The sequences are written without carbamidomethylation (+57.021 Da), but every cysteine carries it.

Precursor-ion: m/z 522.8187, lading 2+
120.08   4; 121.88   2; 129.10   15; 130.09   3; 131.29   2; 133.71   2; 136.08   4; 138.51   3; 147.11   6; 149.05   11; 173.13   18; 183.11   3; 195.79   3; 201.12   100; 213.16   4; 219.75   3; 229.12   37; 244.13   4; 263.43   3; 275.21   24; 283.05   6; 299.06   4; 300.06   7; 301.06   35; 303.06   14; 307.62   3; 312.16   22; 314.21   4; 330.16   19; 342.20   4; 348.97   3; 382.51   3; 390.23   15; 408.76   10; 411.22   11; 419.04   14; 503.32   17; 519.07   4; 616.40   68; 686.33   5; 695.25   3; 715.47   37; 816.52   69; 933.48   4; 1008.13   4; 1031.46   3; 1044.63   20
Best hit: DLTVIIN(+0.98)KK
Est. probability: 99%
Modified residues: deamidation on N7; Chemical formula: C47H85N11O15; Calculated mass: 1043.6227 Da; Intensity explained: 74%; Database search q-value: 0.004
Identified fragments: y1 147.11 | y2 275.21 | y3 390.23 | y4 503.32 | y5 616.40 | y6 715.47 | y7 816.52 | y7++ 408.76 | b2 229.12 | b3 330.16 | y1-H2O 129.10 | y1-NH3 130.09 | b3-H2O 312.16 | b4-H2O 411.22 | a2 201.12 | precursor 1044.63 | int VI 213.16 | int N(+0.98)K 244.13 | int LTV 314.21 | int IIN(+0.98) 342.20

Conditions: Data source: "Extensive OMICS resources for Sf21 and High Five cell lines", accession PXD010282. The study's record names Spodoptera frugiperda and Trichoplusia ni. The sample: strain: High Five; material: cells; extract: tryptic peptides, high pH reversed-phase prefractionated; method: MaxQuant Andromeda peak list, HCD FTMS. Proteolysis: trypsin. Where isotope peaks gave a fragment's charge, it was converted to its singly charged m/z.